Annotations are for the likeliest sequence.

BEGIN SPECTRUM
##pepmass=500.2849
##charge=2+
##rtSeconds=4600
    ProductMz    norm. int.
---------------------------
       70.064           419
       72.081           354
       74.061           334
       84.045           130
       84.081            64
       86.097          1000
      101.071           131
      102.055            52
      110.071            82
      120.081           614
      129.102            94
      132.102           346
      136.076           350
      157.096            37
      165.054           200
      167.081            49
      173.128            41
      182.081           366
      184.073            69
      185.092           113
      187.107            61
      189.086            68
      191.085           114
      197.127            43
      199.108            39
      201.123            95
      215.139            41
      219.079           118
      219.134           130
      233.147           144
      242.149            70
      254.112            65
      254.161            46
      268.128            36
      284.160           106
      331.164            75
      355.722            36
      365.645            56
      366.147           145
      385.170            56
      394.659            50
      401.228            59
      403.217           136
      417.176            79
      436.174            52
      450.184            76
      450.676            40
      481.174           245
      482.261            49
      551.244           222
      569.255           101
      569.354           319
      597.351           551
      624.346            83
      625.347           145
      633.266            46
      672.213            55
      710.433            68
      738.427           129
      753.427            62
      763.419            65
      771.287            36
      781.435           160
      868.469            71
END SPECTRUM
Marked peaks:
y1 +L 132.102
y2 +S 219.134
y4 +PS 403.217
b2 +RP 254.161
b3 +F 401.228
b5 +PV 597.351
b7 +PS 781.435
b8 +S 868.469
y2-H2O 201.123
b7-H2O 763.419
a5 569.354
internal-PS-CO 157.096
internal-PS-H2O 167.081
internal-PS 185.092
internal-PV 197.127
internal-VPS 284.160
imm. P 70.064
imm. V 72.081
imm. L/I 86.097
imm. F 120.081
Plausible peptides:
#1 RPFPVPSSL (prob. 95%)
Modified residues: none; Chemical formula: C47H74N12O12; Calculated monoisotopic mass: 998.5549 Da; Error: +0.3 ppm; Bond coverage: 5 of 8; Order not shown by the fragments: R1-P2, P4-V5, P6-S7

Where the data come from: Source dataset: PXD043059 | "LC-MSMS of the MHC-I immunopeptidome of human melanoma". This sample is of Homo sapiens origin. Experimental condition: extract: MHC class I immunoprecipitated peptides. The spectra come from peptides that were not subjected to protease digestion. Instrument: orbitrap.